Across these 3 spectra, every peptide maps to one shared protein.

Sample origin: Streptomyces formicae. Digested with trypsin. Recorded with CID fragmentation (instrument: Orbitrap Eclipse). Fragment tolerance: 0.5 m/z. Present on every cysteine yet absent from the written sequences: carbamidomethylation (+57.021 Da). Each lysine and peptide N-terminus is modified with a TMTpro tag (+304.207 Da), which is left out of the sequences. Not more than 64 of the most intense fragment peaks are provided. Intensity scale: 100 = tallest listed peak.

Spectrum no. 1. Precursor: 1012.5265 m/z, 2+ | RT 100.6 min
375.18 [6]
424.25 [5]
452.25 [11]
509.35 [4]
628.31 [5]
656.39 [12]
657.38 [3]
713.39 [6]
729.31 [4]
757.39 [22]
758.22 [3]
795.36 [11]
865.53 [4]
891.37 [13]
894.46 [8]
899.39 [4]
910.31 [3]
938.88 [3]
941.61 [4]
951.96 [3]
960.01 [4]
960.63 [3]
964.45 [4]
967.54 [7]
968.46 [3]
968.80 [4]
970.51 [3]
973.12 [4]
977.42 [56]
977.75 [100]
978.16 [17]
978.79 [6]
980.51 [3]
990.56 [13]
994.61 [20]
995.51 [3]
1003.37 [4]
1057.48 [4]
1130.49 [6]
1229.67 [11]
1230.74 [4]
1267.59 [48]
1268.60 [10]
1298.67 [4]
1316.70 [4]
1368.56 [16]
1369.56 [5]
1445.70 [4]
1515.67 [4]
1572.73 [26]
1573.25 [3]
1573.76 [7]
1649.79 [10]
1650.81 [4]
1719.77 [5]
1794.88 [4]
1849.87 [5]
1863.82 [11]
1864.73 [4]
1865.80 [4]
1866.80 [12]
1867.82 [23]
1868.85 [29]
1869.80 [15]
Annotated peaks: y3 +AER 375.18 | y7 795.36 | y8 +V 894.46 | y9 +Y 1057.48 | y11 +PL 1267.59 | y12 +T 1368.56 | y13 +F 1515.67 | y14 +G 1572.73 | b1 +F 452.25 | b2 +G 509.35 | b3 +F 656.39 | b4 +T 757.39 | b6 +PL 967.54 | b7 +Y 1130.49 | b8 +V 1229.67 | b9 +S 1316.70 | b12 +FAD 1649.79 | b14 +AE 1849.87 | b9-H2O 1298.67 | b10-H2O 1445.70 | a1 424.25 | a3 628.31 | a4 729.31 | b3 M+1 657.38 | b4 M+1 758.22 | b6 M+1 968.46 | b8 M+1 1230.74 | y11 M+1 1268.60 | y12 M+1 1369.56 | b12 M+1 1650.81
Hits:
#1 FGFTPLYVSFADAER (prob. 0.99)

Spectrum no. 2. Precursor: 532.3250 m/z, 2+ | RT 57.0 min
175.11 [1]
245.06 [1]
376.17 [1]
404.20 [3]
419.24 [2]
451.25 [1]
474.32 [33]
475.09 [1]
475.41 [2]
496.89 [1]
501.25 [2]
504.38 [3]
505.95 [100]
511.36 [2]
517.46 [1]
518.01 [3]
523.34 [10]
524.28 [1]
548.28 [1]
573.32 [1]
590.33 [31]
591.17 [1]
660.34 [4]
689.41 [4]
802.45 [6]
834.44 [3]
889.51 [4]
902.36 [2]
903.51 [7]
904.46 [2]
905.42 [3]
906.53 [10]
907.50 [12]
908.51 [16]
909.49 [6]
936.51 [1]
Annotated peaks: y1 +R 175.11 | y4 +VIS 474.32 | y6 +AD 660.34 | b1 +V 404.20 | b3 +AD 590.33 | b4 +V 689.41 | b5 +I 802.45 | b6 +S 889.51 | precursor-H2O++ 523.34 | b3 M+1 591.17
Hits:
#1 VADVISR (prob. 0.99)

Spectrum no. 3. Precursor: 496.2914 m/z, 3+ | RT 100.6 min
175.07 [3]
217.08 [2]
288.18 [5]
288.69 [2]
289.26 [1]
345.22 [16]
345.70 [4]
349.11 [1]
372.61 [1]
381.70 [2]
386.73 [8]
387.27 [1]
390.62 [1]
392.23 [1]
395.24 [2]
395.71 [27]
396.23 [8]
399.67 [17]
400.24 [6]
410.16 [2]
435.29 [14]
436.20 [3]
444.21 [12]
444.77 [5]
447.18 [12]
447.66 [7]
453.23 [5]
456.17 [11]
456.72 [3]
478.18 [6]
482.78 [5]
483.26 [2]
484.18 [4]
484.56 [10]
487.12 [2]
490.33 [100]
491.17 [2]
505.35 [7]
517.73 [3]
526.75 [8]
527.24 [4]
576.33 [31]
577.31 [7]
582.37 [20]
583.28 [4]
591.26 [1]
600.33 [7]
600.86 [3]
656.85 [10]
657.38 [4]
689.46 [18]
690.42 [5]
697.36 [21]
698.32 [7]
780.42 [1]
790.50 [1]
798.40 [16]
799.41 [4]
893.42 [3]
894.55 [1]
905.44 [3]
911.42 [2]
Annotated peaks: y1 +R 175.07 | y2 +L 288.18 | y3 +F 435.29 | y4 +F 582.37 | y5 +D 697.36 | y6 +T 798.40 | y6++ 399.67 | y7++ +L 456.17 | b1 +S 392.23 | b2 +L 505.35 | b3 +A 576.33 | b4 +L 689.46 | b4++ 345.22 | b5 +T 790.50 | b5++ 395.71 | b6 +D 905.44 | b6++ 453.23 | b7++ +F 526.75 | b8++ +F 600.33 | b9++ +L 656.85 | y7-H2O++ 447.18 | b5-H2O++ 386.73 | b6-H2O++ 444.21 | precursor-H2O+++ 490.33 | y3 M+1 436.20 | b3 M+1 577.31 | y4 M+1 583.28 | b4 M+1 690.42 | y5 M+1 698.32 | y6 M+1 799.41
Hits:
#1 SLALTDFFLR (prob. 0.99)

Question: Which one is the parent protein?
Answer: Kynureninase (kynU, A0A291QCQ2).

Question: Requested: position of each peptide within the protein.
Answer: VADVISR (52-58), SLALTDFFLR (324-333), FGFTPLYVSFADAER (390-404).

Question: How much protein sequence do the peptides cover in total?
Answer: Residue count: 32 covered of 414 total (8%).